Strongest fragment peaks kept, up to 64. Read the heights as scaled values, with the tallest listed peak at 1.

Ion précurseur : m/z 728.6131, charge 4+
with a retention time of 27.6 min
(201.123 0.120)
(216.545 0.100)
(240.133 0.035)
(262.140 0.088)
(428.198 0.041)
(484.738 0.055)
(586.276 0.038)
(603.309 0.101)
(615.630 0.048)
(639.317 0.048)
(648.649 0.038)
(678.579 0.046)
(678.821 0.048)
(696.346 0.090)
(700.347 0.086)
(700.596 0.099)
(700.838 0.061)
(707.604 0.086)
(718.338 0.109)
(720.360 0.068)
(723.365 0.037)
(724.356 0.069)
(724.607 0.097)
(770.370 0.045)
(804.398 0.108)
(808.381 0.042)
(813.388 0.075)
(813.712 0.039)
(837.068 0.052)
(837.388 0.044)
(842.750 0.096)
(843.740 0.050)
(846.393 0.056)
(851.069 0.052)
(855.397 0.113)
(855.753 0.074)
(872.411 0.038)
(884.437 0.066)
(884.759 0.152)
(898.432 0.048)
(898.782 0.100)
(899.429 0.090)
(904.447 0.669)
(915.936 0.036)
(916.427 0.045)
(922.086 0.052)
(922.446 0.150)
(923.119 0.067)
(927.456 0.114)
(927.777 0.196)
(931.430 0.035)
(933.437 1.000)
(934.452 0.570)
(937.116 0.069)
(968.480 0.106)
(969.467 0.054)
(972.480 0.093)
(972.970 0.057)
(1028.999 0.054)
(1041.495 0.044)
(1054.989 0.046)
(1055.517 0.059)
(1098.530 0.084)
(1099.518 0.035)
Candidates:
1) LSGQDVERGTFSHRHHVLHDQNVDK 99%
Calculated monoisotopic mass: 2910.4233 Da; Mass error: -0.0 ppm; Matched intensity: 52%; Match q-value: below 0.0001; From protein: 2-oxoglutarate dehydrogenase complex component E1 (Ogdh, Q60597); Neutral mass: 2910.423 Da; Residues the ladder does not order: G3-Q4, V6-S12, H13-H16, Q21-N22
Peak annotations: 201.123 b_2, 240.133 b_3-18, 262.140 y_2, 428.198 y_7^2, 484.738 y_8^2, 586.276 y_5-17, 603.309 y_5, 615.630 b_16^3, 639.317 b_12^2, 648.649 b_17^3, 678.579 y_23^4, 718.338 y_6, 724.356 p-17^4, 724.607 p-17^4 M+1, 770.370 b_20^3, 804.398 y_20^3, 837.388 y_7-18, 842.750 y_21^3, 851.069 b_22^3, 855.397 y_7, 904.447 y_23^3, 922.446 b_24^3, 933.437 y_24^3, 968.480 y_8, 972.480 b_17^2

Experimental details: The sample analysed here came from Mus musculus. Sample conditions: strain: NRAS-mutated mouse melanoma cells; material: cultured melanoma cells; medium: HAM F-12 with 10% fetal bovine serum; extract: anti-ARAF immunoprecipitation, on-bead tryptic digest. Digestion of the proteins employed trypsin. For these measurements the instrument was Q Exactive HF-X and fragmentation was done by HCD.